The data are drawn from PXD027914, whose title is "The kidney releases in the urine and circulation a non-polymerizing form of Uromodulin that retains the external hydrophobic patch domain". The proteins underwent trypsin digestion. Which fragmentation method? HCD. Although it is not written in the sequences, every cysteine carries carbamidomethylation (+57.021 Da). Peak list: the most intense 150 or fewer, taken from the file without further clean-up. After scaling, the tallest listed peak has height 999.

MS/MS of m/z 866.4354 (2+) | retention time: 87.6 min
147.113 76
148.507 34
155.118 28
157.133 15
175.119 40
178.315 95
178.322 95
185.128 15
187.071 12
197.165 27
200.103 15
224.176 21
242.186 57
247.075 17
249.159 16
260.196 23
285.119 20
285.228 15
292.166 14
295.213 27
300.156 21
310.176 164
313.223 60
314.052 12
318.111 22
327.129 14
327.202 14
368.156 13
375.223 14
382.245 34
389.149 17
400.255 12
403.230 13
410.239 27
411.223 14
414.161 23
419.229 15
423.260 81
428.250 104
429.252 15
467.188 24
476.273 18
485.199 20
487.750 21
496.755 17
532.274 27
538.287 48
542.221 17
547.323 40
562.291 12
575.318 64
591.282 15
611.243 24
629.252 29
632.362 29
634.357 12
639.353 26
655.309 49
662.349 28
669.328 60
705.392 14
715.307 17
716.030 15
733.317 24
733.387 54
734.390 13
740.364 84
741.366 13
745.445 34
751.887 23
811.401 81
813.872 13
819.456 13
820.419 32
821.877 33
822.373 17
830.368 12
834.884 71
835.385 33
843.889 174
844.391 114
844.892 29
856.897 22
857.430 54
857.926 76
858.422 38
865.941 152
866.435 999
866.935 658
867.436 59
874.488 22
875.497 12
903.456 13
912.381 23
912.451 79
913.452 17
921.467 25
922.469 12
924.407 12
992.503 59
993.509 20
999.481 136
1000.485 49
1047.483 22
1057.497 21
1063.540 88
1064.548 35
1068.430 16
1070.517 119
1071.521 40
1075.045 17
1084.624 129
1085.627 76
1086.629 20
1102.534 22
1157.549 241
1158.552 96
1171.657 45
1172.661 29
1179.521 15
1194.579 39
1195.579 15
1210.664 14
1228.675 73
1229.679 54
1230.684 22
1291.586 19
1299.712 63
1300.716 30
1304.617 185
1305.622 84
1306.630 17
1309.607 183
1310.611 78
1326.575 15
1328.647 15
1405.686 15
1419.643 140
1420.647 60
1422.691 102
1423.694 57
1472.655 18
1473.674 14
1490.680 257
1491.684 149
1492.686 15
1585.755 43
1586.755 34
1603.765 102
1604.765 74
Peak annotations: 147.113 is y1 +K, 310.176 is y2 +Y, 423.260 is y3 +L, 538.287 is y4 +D, 669.328 is y5 +M, 740.364 is y6 +A, 811.401 is y7 +A, 912.451 is y8 +T, 999.481 is y9 +S, 1070.517 is y10 +A, 1157.549 is y11 +S, 1304.617 is y12 +F, 1419.643 is y13 +D, 1490.680 is y14 +A, 1603.765 is y15 +L, 242.186 is b2 +KL, 313.223 is b3 +A, 428.250 is b4 +D, 575.318 is b5 +F, 662.349 is b6 +S, 733.387 is b7 +A, 820.419 is b8 +S, 921.467 is b9 +T, 992.503 is b10 +A, 496.755 is b10^2, 1063.540 is b11 +A, 532.274 is b11^2, 1194.579 is b12 +M, 1309.607 is b13 +D, 655.309 is b13^2, 1422.691 is b14 +L, 1585.755 is b15 +Y, 292.166 is y2-H2O, 224.176 is b2-H2O, 295.213 is b3-H2O, 410.239 is b4-H2O, 411.223 is b4-NH3, 903.456 is b9-H2O, 487.750 is b10-H2O^2, 1291.586 is b13-H2O, 285.228 is a3, 400.255 is a4, 547.323 is a5, 634.357 is a6, 705.392 is a7, 857.430 is precursor-H2O^2, 857.926 is precursor-NH3^2, 866.435 is precursor^2, 157.133 is int(LA-CO), 185.128 is int(LA), 187.071 is int(AD), 247.075 is int(MD), 300.156 is int(LAD), 318.111 is int(AMD), 389.149 is int(AAMD), 429.252 is b4+i, 734.390 is b7+i, 741.366 is y6+i, 858.422 is precursor-NH3^2+i, 866.935 is precursor^2+i, 867.436 is precursor^2+2i, 913.452 is y8+i, 922.469 is b9+i, 993.509 is b10+i, 1000.485 is y9+i, 1064.548 is b11+i, 1071.521 is y10+i, 1158.552 is y11+i, 1195.579 is b12+i, 1305.622 is y12+i, 1306.630 is y12+2i, 1310.611 is b13+i, 1420.647 is y13+i, 1423.694 is b14+i, 1491.684 is y14+i, 1492.686 is y14+2i, 1586.755 is b15+i, 1604.765 is y15+i
Possible sequences:
* KLADFSASTAAMDLYK (near certain)
Molecular formula: C77H122N18O25S
Mass error: +0.8 ppm
Cleavages seen: 15 of 15
Measured neutral mass: 1730.856 Da